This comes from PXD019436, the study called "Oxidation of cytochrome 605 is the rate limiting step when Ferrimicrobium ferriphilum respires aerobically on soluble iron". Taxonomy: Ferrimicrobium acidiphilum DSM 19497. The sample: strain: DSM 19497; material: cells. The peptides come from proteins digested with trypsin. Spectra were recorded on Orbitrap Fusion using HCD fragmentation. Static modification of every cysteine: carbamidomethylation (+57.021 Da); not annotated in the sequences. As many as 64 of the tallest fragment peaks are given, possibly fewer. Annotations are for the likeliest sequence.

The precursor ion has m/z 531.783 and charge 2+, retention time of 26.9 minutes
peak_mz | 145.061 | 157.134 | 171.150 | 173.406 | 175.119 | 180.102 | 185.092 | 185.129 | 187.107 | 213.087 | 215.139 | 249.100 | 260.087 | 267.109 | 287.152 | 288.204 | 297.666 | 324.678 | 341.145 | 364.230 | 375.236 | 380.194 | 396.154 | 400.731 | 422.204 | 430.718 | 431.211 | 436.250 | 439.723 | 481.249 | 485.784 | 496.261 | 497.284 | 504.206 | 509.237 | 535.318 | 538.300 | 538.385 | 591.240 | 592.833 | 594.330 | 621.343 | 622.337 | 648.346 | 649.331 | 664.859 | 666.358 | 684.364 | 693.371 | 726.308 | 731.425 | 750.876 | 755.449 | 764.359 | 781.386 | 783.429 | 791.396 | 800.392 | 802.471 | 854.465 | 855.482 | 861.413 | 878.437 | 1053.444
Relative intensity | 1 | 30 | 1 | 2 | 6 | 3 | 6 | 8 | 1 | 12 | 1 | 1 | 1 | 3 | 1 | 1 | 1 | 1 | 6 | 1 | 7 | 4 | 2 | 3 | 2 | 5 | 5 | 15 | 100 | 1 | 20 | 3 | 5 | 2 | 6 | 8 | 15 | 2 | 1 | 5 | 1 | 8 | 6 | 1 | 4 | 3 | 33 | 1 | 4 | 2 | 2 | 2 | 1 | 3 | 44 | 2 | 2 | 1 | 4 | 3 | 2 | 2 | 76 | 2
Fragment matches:
mz,ion
175.119,y1+ +R
288.204,y2+ +L
375.236,y3+ +S
538.300,y4+ +Y
666.358,y5+ +Q
781.386,y6+ +D
878.437,y7+ +P
439.723,y7++
496.261,y8++ +L
185.129,b2+ +AL
648.346,y5-H2O+
649.331,y5-NH3+
324.678,y5-H2O++
764.359,y6-NH3+
861.413,y7-NH3+
430.718,y7-H2O++
431.211,y7-NH3++
157.134,a2+
185.092,internal PD-CO
213.087,internal PD
341.145,internal PDQ
504.206,internal PDQY
591.240,internal PDQYS
Candidates:
1. ALPDQYSLR (very high)
Chemical formula: C47H75N13O15; Calculated monoisotopic mass: 1061.5506 Da; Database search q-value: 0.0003; Observed mass: 1061.551 Da